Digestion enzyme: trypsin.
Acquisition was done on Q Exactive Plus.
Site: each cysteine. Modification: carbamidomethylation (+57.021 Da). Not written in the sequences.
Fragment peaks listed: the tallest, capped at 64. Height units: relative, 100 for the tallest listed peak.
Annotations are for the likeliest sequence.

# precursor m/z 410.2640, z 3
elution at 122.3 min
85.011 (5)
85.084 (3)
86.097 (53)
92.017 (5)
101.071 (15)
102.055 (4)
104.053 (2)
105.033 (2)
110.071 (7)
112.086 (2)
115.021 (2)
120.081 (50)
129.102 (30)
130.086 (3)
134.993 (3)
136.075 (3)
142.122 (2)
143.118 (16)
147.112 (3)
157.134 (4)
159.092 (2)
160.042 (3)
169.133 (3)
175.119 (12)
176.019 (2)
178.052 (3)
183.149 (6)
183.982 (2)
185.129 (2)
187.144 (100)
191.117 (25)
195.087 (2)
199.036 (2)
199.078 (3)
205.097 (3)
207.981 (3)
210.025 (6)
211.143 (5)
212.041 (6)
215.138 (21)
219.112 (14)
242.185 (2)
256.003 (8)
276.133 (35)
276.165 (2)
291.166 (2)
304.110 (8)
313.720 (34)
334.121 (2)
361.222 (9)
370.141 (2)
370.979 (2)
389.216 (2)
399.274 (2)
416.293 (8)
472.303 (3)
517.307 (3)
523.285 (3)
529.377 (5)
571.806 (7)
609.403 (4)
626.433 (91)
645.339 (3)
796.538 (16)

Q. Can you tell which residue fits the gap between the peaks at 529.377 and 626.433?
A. The peaks are 97.056 apart, matching proline (P) with residue mass 97.053.

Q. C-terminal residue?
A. Arginine, i.e. R.

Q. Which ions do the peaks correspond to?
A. 86.097 -> L/I immonium, 112.086 -> R-NH3 immonium, 120.081 -> F immonium, 157.134 -> int. LA-CO, 175.119 -> y(1), 183.149 -> int. IP-CO, 185.129 -> int. LA, 187.144 -> a(2), 191.117 -> int. AF-CO, 205.097 -> int. FG, 211.143 -> int. IP, 215.138 -> b(2), 219.112 -> int. AF, 242.185 -> int. IK, 276.133 -> int. AFG, 313.720 -> y(5)++, 389.216 -> int. LAFG, 399.274 -> y(3)-NH3, 416.293 -> y(3), 472.303 -> y(8)++, 529.377 -> y(4), 609.403 -> y(5)-NH3, 626.433 -> y(5), 796.538 -> y(7)

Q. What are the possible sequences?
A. TLAFGIPIIKR, firm

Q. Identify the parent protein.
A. DEAD-box ATP-dependent RNA helicase 3, chloroplastic (RH3, Q8L7S8), residues 153 to 163 (not unique: other genes encoding it, 3).

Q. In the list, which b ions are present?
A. b2.

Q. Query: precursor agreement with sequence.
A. Calc. m/z 410.2641, error -0.1 ppm.

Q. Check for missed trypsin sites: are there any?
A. 1 missed: after K10.